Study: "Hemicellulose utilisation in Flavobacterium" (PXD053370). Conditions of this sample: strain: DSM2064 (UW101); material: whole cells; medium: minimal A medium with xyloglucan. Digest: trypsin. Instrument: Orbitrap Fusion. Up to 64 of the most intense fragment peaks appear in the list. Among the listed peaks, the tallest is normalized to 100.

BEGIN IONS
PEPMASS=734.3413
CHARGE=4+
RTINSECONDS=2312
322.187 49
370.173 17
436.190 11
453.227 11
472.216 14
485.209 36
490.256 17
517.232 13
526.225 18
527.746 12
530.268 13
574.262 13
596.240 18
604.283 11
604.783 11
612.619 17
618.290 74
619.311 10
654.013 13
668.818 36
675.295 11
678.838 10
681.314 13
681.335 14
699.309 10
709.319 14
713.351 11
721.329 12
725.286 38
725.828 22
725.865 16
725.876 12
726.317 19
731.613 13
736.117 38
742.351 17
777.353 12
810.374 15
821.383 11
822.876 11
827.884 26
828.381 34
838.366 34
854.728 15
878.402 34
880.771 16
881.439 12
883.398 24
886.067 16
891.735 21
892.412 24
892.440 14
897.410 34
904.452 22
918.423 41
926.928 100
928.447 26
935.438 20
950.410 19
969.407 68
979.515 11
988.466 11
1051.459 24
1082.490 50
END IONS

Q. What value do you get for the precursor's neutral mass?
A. 2933.336 Da, which is the difference m/z − 1.00728 multiplied by 4.

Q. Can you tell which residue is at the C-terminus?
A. Arginine, R.

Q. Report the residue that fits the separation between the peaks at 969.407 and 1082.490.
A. Measured gap 113.083 versus residue mass 113.084: a match to leucine or isoleucine (L/I).

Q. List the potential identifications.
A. MLETNHENIPTGNFTALTNHDFDFR
Certainty: confident

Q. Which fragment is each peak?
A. 926.93: y16^2 | 618.29: y10^2 | 969.41: b8 | 1082.49: b9 | 322.19: y2 | 918.42: y16-NH3^2 | 485.21: b8^2 | 668.82: y11^2 | 878.40: y15^2 | 828.38: y14^2 M+1 | 897.41: y23^3 | 827.88: y14^2 | 1051.46: y8 | 950.41: y7 | 726.32: b6 | 526.23: y8^2 | 370.17: internal PTGN | 742.35: y12^2 | 517.23: y8-H2O^2 | 574.26: y9-NH3^2 | 699.31: y5